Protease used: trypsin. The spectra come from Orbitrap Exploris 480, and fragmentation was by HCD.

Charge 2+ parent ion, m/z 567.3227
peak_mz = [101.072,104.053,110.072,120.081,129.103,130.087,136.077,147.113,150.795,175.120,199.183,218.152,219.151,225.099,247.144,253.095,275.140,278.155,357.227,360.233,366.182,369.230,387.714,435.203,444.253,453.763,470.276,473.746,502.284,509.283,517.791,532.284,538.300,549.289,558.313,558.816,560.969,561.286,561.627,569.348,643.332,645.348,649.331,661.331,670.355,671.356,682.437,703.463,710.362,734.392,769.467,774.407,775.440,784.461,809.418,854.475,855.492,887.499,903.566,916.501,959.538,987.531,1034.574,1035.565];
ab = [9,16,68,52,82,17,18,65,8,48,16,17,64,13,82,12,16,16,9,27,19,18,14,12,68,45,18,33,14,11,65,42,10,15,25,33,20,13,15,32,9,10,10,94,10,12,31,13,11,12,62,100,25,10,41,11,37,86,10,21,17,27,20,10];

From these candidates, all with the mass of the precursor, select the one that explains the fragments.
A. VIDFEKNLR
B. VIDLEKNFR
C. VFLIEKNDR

VFLIEKNDR, listed as C. For the b and y ions, the match counts are 4 for A, 4 for B and 12 for C.

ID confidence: secure
Identified fragments: y(6) = 774.407, y(5) = 661.331, y(7) = 887.499, b(2) = 247.144, y(7) 2+ = 444.253, y(8) 2+ = 517.791, a(2) = 219.151, imm. F = 120.081, y(1) = 175.120, y(4) = 532.284, precursor-NH3 2+ = 558.816, b(3) = 360.233, precursor-H2O 2+ = 558.313, y(8) = 1034.574, b(8) = 959.538, y(6) 2+ = 387.714, y(8)-NH3 2+ = 509.283, y(5)-H2O = 643.332